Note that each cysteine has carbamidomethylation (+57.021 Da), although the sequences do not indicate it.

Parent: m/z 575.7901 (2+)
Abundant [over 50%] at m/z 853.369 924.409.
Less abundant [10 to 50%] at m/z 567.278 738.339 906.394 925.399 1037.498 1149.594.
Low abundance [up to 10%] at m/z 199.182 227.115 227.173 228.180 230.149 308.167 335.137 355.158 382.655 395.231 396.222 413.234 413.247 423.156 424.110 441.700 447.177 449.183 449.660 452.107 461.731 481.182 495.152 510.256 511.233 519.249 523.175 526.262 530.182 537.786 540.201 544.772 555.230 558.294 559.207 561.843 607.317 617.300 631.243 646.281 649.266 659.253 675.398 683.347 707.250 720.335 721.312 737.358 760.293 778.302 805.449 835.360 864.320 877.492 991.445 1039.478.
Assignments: y(3) = 395.231 | y(4) = 510.256 | y(5) = 567.278 | y(7) = 738.339 | y(8) = 853.369 | y(9) = 924.409 | y(10) = 1037.498 | y(10)^2 = 519.249 | b(2) = 227.173 | b(4) = 413.234 | y(2)-H2O = 230.149 | y(7)-H2O = 720.335 | y(7)-NH3 = 721.312 | y(8)-H2O = 835.360 | y(9)-H2O = 906.394 | a(2) = 199.182
Peptide call: LIADGNGDFTK
P(correct): 0.99
Lower-ranked matches: none in contention
Modified residues: none; Molecular formula: C50H79N13O18; Precursor mass error: -0.8 ppm; Intensity explained: 60%; Taxon: Caulobacter vibrioides; Observed mass: 1149.566 Da

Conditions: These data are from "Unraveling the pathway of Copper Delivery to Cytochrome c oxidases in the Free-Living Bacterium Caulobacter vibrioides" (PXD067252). The biological material was derived from Caulobacter vibrioides NA1000. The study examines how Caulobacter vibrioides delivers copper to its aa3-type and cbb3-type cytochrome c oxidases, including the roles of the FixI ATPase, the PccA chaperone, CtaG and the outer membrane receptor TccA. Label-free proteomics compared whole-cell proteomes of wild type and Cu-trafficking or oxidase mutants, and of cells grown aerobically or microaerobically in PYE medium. Sample details: strain: NA1000; material: whole cells. Proteins were subjected to digestion with trypsin. Acquired on timsTOF Pro.